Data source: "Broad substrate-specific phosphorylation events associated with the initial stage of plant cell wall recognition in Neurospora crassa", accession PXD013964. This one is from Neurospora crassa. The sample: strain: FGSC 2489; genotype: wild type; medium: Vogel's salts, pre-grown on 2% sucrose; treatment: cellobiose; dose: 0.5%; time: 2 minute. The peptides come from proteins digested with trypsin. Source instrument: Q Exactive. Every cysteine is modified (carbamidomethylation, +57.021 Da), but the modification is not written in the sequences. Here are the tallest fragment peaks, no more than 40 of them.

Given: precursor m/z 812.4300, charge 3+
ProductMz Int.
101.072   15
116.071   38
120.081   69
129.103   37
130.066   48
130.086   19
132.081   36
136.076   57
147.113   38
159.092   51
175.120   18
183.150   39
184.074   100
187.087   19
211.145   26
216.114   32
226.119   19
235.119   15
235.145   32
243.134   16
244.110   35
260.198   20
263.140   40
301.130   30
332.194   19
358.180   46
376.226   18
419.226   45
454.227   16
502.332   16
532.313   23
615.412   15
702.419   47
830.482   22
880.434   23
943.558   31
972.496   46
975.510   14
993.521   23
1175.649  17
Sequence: TAPHLSSWLPIM[Oxidation]LPLDQWWK
Chance of being right: 0.60
Alternative assignments: nothing close
Measured neutral mass: 2434.268 Da
Peak annotations: y1 = 147.113, y7 = 972.496, b8 = 880.434, b9 = 993.521, y1-H2O = 129.103, y1-NH3 = 130.086, b9-H2O = 975.510, imm. Q = 101.072, imm. W = 159.092